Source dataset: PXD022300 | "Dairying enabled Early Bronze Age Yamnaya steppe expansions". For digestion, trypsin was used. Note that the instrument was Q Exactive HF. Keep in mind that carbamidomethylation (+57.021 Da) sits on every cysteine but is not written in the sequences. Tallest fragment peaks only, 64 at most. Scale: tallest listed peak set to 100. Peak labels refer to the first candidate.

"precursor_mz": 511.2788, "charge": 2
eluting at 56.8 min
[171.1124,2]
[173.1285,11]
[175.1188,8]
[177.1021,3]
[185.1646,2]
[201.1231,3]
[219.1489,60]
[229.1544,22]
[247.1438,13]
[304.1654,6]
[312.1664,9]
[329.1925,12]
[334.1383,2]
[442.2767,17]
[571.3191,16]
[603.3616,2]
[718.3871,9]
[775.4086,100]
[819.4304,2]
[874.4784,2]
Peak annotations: y1 (175.12); y3 (329.19); y4 (442.28); y5 (571.32); y6 (718.39); y7 (775.41); y8 (874.48); b2 (247.14); b3 (304.17); y3-NH3 (312.17); a2 (219.15); int. GFE (334.14)
Likeliest peptide: FVGFELPGR - 99%
PTMs: none
Elemental formula: C49H72N12O12
Calculated mass: 1020.5393 Da
Mass error: +3.7 ppm
Matched intensity: 84%
Cleavages seen: 7 of 8
Order not shown by the fragments: P7-G8